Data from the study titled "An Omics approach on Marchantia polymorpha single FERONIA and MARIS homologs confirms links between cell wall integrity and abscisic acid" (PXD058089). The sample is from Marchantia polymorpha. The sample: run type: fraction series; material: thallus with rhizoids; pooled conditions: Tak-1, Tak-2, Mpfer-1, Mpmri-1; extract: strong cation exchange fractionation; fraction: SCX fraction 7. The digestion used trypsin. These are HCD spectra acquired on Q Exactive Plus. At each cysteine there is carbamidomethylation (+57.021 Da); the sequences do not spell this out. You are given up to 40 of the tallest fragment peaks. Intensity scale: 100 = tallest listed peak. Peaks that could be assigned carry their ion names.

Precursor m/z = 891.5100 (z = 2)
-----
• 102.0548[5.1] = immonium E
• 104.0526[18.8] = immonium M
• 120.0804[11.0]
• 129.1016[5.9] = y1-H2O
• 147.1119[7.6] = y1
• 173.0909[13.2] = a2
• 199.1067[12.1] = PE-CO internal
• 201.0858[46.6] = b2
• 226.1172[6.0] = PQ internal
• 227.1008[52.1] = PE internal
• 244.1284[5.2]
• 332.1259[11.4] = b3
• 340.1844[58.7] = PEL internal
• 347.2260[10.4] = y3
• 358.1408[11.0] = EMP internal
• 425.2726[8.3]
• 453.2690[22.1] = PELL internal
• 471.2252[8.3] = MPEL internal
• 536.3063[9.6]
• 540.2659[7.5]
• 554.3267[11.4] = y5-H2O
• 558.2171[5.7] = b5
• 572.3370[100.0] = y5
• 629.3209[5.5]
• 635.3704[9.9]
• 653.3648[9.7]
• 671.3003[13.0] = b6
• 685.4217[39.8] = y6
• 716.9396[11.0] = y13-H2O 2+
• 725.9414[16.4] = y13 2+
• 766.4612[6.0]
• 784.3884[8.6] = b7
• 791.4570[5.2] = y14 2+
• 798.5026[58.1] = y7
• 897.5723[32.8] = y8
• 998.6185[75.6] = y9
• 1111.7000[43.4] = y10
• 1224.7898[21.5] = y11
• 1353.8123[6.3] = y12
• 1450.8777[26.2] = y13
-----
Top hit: AEMPELLTVILPQSLK (very strong, 99%)
Mass error: +2.6 ppm; Cleavages seen: 12 of 15; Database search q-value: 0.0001; Precursor neutral mass: 1781.005 Da